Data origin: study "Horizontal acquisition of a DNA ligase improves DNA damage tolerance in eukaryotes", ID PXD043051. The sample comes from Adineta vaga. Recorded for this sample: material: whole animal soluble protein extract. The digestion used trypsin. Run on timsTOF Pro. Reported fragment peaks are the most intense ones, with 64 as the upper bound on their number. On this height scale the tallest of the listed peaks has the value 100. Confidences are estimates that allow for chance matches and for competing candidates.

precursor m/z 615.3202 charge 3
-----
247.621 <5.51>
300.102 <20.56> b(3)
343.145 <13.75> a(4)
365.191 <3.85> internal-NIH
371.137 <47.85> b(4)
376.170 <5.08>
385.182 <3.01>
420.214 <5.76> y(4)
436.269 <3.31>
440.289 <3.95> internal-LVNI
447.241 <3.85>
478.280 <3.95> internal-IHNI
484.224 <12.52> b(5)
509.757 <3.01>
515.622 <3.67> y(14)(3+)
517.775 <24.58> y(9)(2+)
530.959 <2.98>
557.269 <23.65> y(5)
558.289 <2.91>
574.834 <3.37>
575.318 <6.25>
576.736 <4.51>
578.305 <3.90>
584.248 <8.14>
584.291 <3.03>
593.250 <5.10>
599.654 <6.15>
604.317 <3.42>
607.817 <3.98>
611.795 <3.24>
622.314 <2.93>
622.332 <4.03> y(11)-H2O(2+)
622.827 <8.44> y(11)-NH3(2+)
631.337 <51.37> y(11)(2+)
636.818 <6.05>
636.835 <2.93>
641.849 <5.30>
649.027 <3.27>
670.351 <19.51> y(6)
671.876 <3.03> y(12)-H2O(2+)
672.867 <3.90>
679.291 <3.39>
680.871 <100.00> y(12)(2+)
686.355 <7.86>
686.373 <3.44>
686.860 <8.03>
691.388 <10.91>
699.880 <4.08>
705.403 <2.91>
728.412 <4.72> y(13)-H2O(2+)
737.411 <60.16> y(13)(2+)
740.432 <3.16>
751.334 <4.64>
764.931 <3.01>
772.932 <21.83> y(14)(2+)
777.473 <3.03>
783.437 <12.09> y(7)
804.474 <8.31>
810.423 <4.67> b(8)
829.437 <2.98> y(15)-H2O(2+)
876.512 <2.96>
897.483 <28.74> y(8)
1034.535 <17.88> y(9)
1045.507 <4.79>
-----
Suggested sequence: (pyro)-QGMALVNIHNILHEGSK
Certainty: 99%
Modifications: cyclisation to pyroglutamate on the N-terminus | Molecular formula: C80H130N24O24S | Calculated monoisotopic mass: 1842.9411 Da | Share of listed intensity explained: 74% | Bond coverage: 10 of 16 | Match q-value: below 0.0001 | Observed mass: 1842.939 Da